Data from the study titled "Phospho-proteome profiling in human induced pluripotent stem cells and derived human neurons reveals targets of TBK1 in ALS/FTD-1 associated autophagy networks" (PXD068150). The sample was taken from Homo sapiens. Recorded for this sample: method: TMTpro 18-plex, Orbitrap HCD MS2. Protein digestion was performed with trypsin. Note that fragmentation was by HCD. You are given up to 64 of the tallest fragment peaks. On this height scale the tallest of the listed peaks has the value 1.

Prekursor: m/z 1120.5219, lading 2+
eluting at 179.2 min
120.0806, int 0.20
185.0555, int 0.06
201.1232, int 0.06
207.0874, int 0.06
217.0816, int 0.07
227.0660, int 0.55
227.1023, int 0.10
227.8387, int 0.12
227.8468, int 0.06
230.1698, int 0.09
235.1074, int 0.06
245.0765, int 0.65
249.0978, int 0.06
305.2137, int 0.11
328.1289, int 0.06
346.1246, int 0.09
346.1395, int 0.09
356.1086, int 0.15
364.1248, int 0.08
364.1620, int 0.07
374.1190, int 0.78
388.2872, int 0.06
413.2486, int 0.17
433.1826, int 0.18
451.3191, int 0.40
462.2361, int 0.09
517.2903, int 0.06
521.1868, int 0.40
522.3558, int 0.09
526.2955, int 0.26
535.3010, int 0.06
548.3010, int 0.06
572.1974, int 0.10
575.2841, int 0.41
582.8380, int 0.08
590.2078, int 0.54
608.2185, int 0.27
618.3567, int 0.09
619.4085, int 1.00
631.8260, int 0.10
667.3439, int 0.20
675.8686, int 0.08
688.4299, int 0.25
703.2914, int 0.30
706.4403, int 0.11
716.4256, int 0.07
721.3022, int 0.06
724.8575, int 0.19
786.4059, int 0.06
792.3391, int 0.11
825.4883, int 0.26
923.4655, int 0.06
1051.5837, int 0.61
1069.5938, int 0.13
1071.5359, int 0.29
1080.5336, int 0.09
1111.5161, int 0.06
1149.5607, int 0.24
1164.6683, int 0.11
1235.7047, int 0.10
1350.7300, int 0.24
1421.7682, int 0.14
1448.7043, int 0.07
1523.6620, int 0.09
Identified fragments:
- 451.3191: y1 +K(+304.21)
- 522.3558: y2 +A
- 619.4085: y3 +P
- 786.4059: y4 +S(+79.97)
- 923.4655: y5 +H
- 1149.5607: y7 +PE
- 631.8260: y8 2+ +L
- 667.3439: y9 2+ +A
- 1448.7043: y10 +D
- 724.8575: y10 2+
- 245.0765: b2 +(+42.01)-SD
- 374.1190: b3 +E
- 521.1868: b4 +F
- 608.2185: b5 +S
- 721.3022: b6 +L
- 792.3391: b7 +A
- 688.4299: y4-H3PO4
- 825.4883: y5-H3PO4
- 1051.5837: y7-H3PO4
- 1164.6683: y8-H3PO4
- 582.8380: y8-H3PO4 2+
- 1235.7047: y9-H3PO4
- 618.3567: y9-H3PO4 2+
- 1350.7300: y10-H3PO4
- 675.8686: y10-H3PO4 2+
- 1421.7682: y11-H3PO4
- 227.0660: b2-H2O
- 356.1086: b3-H2O
- 590.2078: b5-H2O
- 703.2914: b6-H2O
- 1523.6620: b14-H3PO4
- 217.0816: a2
- 346.1246: a3
- 1071.5359: p-H3PO4 2+
- 1111.5161: p-H2O 2+
- 201.1232: int SL
- 227.1023: int PE
- 235.1074: int FS
- 364.1620: int PEH
- 120.0806: Imm-F
- 305.2137: whole tag
Assignment: (+42.01)-SDEFSLADALPEHS(+79.97)PAK(+304.21)
Certainty: 0.99
Theoretical neutral mass: 2239.0370 Da
Backbone bonds with an ion: 14 of 16
Source protein: MAPK-interacting and spindle-stabilizing protein-like (MAPK1IP1L, Q8NDC0)
Location: 2-18
Protein's organism: Homo sapiens
Neutral mass: 2239.029 Da
Order not shown by the fragments: S1-D2, P11-E12